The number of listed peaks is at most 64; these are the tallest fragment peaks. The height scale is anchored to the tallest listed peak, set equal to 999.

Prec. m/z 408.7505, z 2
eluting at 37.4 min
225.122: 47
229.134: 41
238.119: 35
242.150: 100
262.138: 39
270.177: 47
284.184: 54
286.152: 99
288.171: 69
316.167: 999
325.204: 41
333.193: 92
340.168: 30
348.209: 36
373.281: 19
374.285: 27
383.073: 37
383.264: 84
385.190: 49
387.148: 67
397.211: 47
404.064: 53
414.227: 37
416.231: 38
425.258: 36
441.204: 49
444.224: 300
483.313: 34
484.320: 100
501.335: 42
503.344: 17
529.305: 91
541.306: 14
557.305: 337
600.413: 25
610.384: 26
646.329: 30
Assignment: APFQILK
Est. probability: 40%
Not ruled out: nothing close
Ions assigned:
mz,ion
242.150,int. QI
288.171,a3
316.167,b3
373.281,y3
416.231,a4
444.224,b4
484.320,y4-NH3
501.335,y4
557.305,b5

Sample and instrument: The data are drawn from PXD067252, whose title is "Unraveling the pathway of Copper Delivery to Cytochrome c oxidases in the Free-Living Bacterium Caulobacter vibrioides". The specimen is from Caulobacter vibrioides NA1000. Sample details: strain: NA1000; material: whole cells. The peptides come from proteins digested with trypsin. Note that the instrument was timsTOF Pro.